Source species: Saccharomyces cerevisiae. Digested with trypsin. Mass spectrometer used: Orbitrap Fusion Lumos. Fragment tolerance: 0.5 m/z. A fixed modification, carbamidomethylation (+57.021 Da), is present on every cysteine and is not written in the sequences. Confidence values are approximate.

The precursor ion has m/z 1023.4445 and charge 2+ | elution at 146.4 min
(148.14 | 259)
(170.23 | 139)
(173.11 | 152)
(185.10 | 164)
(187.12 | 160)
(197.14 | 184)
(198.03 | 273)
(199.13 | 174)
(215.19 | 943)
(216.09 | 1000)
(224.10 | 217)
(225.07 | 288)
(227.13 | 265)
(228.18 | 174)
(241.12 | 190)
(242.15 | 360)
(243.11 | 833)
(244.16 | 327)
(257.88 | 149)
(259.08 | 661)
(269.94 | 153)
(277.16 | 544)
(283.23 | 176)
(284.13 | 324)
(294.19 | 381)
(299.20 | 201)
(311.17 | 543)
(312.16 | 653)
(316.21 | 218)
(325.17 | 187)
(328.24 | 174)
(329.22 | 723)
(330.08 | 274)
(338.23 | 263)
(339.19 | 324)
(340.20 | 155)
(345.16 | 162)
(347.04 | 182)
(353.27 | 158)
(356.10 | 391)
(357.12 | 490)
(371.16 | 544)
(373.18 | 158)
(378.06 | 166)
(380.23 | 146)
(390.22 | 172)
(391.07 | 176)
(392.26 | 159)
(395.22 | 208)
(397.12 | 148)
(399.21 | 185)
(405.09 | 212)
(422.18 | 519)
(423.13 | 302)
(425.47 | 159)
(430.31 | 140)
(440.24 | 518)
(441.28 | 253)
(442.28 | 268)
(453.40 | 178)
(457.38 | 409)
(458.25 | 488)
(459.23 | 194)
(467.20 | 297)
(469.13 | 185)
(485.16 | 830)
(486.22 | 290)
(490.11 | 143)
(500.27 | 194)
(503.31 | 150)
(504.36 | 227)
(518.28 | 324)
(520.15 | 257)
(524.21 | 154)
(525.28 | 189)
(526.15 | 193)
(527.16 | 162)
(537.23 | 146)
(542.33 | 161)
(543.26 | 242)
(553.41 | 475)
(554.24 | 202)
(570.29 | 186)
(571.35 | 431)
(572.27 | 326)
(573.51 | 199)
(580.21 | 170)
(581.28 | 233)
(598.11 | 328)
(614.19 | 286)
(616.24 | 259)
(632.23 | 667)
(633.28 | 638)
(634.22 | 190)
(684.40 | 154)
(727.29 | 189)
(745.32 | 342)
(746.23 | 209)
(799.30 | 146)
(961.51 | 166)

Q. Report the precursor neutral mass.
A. The value is 2044.874 Da, the product of (m/z − 1.00728) and 2.

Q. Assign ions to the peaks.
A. 148.14 y1, 277.16 y2, 616.24 y5, 243.11 b2, 458.25 b4, 571.35 b5, 684.40 b6, 799.30 b7, 518.28 y5-H3PO4, 632.23 y6-H3PO4, 745.32 y7-H3PO4, 225.07 b2-H2O, 312.16 b3-H2O, 440.24 b4-H2O, 553.41 b5-H2O, 215.19 a2, 430.31 a4, 543.26 a5, 459.23 b4 isotope, 746.23 y7-H3PO4 isotope

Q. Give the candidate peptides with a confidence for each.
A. ELSQILDQFEINS[Phospho]DGEE
Probability correct: 99%

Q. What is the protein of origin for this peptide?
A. Cytoplasmic tRNA 2-thiolation protein 2 (NCS2, P53923), residues 477 to 493.